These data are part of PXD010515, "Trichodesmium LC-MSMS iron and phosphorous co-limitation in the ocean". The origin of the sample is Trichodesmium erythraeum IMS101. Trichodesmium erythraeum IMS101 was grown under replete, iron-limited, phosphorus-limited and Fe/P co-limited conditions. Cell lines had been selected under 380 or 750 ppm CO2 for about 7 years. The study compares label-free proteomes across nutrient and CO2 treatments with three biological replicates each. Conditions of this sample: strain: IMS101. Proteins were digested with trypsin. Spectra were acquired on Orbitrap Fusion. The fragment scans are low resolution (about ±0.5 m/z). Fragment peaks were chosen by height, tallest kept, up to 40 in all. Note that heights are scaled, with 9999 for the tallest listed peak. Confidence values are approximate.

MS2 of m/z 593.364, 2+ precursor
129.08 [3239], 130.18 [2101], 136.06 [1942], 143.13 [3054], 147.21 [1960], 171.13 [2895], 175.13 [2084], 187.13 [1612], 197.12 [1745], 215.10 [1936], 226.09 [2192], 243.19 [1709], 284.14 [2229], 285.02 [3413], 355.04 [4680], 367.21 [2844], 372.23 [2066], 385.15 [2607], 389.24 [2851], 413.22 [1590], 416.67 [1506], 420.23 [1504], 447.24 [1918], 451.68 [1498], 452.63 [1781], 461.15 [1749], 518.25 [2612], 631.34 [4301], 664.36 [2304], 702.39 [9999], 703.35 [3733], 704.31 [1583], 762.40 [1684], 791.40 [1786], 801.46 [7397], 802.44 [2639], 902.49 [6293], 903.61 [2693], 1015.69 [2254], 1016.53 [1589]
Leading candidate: GLLTVALENKK
How sure: confident, 99%
Molecular formula: C53H96N14O16; Calculated mass: 1184.7129 Da; Cleavages seen: 8 of 10; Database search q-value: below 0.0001; Species: Trichodesmium erythraeum; Observed mass: 1184.713 Da; Order not fixed by the main ion series: G1-L2, N9-K10
Labelled peaks:
y1+	147.21
y3+	389.24
y4+	518.25
y5+	631.34
y6+	702.39
y7+	801.46
y8+	902.49
y8++	451.68
y9+	1015.69
b2+	171.13
b3+	284.14
b4+	385.15
y1-H2O+	129.08
y3-NH3+	372.23
b4-H2O+	367.21
a2+	143.13
y6+ isotope	703.35
y7+ isotope	802.44
y8+ isotope	903.61
y9+ isotope	1016.53